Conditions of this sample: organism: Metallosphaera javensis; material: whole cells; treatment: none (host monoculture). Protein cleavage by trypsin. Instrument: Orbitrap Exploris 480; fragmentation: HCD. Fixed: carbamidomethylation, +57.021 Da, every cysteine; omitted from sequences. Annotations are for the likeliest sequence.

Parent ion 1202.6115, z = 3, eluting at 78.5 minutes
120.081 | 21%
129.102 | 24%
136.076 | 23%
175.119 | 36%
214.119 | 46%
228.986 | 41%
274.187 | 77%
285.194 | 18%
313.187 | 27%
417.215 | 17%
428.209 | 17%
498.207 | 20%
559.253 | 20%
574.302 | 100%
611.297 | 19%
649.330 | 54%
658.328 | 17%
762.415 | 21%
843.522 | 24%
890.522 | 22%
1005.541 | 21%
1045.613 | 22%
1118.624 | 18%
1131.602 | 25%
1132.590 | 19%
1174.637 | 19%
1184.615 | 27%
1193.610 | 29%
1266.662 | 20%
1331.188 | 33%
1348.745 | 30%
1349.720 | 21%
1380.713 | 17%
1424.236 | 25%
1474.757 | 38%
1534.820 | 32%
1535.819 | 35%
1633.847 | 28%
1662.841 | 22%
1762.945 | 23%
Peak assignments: nothing assigned
ID: no confident match
Precursor neutral mass: 3604.813 Da